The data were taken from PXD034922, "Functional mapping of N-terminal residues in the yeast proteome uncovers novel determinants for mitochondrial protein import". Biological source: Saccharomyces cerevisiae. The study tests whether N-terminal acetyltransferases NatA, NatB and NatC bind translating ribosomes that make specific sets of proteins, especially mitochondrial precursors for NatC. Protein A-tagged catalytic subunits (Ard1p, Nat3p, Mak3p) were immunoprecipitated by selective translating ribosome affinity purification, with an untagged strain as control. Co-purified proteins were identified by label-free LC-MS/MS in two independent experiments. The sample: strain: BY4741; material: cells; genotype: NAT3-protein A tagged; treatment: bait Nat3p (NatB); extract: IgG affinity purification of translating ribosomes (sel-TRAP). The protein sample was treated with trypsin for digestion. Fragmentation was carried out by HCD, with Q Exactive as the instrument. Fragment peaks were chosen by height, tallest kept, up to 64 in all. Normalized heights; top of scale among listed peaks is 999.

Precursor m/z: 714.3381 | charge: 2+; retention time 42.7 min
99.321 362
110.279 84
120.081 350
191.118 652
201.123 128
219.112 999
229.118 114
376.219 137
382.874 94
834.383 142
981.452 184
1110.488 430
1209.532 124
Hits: {"AFVEFEEAESAAK": "90%"}
Modifications: none; Precursor mass error: +0.0 ppm; Intensity explained: 83%; Cleavages seen: 5 of 12; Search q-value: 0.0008; Species: Saccharomyces cerevisiae; Precursor neutral mass: 1426.662 Da; Residues whose order the peaks leave open: A1-F2, E6-E9, S10-K13
Matched peaks: 120.08 (immonium F) | 191.12 (a2) | 201.12 (y2-NH3) | 219.11 (b2) | 229.12 (int. VE) | 376.22 (y4) | 834.38 (y8) | 981.45 (y9) | 1110.49 (y10)